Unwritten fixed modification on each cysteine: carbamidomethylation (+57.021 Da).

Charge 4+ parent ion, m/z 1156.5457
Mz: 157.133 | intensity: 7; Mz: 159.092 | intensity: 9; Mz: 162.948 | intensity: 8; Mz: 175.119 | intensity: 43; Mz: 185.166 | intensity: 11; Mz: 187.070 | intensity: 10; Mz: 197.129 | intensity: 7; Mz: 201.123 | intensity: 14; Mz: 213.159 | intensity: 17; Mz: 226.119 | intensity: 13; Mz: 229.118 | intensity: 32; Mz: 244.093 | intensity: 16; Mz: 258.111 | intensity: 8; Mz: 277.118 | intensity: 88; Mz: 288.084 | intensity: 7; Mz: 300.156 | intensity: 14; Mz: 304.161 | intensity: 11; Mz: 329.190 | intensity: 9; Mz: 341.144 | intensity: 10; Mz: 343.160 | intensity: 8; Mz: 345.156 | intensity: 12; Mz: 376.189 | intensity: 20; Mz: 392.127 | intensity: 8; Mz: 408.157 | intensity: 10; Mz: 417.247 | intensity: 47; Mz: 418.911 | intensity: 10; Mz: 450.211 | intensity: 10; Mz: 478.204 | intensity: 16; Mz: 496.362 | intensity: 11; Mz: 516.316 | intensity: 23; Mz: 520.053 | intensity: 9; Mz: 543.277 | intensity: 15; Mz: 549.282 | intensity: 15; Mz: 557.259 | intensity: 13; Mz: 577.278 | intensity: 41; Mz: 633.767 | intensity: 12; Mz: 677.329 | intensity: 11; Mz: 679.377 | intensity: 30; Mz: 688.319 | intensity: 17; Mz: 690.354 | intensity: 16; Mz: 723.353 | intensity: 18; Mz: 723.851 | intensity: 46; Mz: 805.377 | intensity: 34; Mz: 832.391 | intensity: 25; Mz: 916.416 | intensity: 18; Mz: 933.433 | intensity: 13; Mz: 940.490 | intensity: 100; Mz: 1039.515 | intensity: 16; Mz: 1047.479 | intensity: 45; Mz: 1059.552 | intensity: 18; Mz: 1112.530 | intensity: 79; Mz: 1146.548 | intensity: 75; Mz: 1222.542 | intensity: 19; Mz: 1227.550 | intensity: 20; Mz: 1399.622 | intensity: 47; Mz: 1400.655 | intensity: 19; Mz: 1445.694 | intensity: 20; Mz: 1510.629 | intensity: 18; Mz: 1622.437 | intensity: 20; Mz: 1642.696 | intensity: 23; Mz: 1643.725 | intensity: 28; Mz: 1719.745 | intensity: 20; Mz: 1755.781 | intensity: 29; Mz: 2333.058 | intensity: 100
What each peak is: 157.133 = a2; 175.119 = y1; 185.166 = int. VL-CO; 187.070 = int. DA; 201.123 = int. LD-CO; 213.159 = int. VL; 226.119 = int. QP; 229.118 = int. LD; 244.093 = int. DQ; 258.111 = int. QE; 277.118 = int. FE; 288.084 = int. GDD; 300.156 = b3; 304.161 = y2; 341.144 = int. PQD; 376.189 = int. FEV; 408.157 = int. MFE; 417.247 = y3; 478.204 = int. PQDH; 516.316 = y4; 557.259 = b5; 577.278 = int. PQDHV; 679.377 = y5; 690.354 = int. PQDHVI; 832.391 = b7; 940.490 = y7; 1047.479 = b9; 1112.530 = y9; 1146.548 = b10; 1227.550 = y10; 1399.622 = y12; 1445.694 = b13; 1510.629 = y13-NH3; 1642.696 = y14; 1755.781 = y15
Best hit: ALDQEQFSQVLDAMFEVLVQPQDHVIDQGDDGDNFYVIER
Estimated probability: 90%
Other candidates: none in contention
Modified residues: none | Formula: C203H304N52O70S | Calculated mass: 4622.1548 Da | Precursor error: -0.2 ppm | Matched intensity: 65% | Backbone bonds with an ion: 17 of 39 | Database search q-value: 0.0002 | Precursor neutral mass: 4622.154 Da

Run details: Experimental condition: organism: Carassius carassius. enzyme=trypsin. Source instrument: Q Exactive.